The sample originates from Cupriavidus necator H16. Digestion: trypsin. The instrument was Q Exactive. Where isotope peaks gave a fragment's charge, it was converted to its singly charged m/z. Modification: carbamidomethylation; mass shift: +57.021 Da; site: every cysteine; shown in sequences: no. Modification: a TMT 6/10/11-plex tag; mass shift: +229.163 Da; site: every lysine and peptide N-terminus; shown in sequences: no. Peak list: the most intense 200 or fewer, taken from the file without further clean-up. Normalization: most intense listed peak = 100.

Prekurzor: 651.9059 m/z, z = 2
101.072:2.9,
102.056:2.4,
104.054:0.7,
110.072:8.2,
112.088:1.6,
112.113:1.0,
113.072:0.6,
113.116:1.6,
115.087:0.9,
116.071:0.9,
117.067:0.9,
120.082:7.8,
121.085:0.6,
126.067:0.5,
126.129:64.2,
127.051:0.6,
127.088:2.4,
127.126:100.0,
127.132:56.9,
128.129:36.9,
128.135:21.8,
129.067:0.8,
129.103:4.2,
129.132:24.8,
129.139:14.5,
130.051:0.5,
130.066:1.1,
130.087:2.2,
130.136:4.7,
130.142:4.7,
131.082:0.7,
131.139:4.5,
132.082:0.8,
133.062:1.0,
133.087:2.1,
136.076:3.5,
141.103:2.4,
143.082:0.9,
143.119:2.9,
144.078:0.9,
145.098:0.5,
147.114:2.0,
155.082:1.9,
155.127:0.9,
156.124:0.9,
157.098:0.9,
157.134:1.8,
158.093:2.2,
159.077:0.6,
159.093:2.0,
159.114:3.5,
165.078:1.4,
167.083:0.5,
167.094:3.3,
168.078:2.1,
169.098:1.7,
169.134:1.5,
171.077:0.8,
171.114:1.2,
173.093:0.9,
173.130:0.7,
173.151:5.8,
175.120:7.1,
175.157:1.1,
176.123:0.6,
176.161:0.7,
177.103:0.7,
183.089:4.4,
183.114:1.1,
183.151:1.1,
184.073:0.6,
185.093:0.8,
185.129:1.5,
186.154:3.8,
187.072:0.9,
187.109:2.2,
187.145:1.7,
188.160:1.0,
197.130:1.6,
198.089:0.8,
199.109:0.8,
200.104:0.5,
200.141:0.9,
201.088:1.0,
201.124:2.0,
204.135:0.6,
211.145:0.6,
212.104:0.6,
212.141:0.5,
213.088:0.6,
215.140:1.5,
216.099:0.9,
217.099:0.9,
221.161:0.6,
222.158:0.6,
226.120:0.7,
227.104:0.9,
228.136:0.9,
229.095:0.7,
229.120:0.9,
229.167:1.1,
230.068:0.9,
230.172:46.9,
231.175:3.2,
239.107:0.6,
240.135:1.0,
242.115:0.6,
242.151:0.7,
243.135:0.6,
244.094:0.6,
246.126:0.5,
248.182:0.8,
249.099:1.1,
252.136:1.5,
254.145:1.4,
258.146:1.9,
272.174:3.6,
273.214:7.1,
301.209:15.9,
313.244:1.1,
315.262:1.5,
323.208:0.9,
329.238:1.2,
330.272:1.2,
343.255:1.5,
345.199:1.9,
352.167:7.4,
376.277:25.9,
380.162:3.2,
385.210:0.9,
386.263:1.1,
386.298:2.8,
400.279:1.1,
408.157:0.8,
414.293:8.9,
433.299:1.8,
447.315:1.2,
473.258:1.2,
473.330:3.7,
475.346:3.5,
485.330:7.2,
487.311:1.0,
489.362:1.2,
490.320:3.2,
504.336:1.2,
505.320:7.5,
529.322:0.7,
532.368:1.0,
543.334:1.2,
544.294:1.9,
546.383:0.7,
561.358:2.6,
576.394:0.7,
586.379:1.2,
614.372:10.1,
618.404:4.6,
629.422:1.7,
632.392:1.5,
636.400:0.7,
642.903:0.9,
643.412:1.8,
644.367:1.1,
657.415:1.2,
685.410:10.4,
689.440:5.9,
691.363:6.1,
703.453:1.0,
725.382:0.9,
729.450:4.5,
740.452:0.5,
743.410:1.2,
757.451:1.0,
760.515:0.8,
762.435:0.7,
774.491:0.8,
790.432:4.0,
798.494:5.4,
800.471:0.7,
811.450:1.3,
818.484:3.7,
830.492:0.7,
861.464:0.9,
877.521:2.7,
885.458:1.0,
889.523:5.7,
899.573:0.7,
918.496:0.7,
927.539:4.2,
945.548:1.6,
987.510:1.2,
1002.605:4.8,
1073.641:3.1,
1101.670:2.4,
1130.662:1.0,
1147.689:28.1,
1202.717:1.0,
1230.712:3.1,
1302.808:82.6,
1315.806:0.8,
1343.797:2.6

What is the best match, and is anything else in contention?
ALAEAIEK
Confidence: firm
Alternative assignments: -

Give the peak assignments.
- y1, 376.277
- y2, 505.320
- y3, 618.404
- y4, 689.440
- y5, 818.484
- y6, 889.523
- y7, 1002.605
- b1, 301.209
- b2, 414.293
- b3, 485.330
- b4, 614.372
- b5, 685.410
- b6, 798.494
- b7, 927.539
- y2-H2O, 487.311
- y5-H2O, 800.471
- a1, 273.214
- a2, 386.298
- a4, 586.379
- a5, 657.415
- precursor-H2O++, 642.903
- precursor, 1302.808
- int. LAEA, 385.210
- immonium E, 102.056
- tag ion, 230.172
- tag reporter, 126.129
- tag reporter, 127.126
- tag reporter, 127.132
- tag reporter, 128.129
- tag reporter, 128.135
- tag reporter, 129.132
- tag reporter, 129.139
- tag reporter, 130.136
- tag reporter, 130.142
- tag reporter, 131.139
- tag ion isotope, 231.175

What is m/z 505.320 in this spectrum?
m/z 505.320 represents y2, namely the last 2 residues (EK), charge 1+.